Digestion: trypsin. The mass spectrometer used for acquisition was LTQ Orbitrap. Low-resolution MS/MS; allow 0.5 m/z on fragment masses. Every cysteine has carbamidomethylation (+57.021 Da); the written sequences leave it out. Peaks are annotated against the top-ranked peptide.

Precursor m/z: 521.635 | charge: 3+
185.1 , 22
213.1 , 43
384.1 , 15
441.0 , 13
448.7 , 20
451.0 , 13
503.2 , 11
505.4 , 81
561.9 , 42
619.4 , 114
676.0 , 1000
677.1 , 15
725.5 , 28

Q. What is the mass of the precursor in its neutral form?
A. Using (m/z − 1.00728) × 3, the mass is 1561.883 Da.

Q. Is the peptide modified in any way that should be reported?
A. No, none.

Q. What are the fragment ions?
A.
505.4 → y9^2+
561.9 → y10^2+ +I
619.4 → y11^2+ +D
676.0 → y12^2+ +L
725.5 → y13^2+ +V
213.1 → b2 +IV
185.1 → a2

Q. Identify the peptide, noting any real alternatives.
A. IVLDIIEAIHAAER (confident)

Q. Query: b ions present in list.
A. b2.

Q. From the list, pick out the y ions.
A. y9, y10, y11, y12 and y13.

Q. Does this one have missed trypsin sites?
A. None were missed.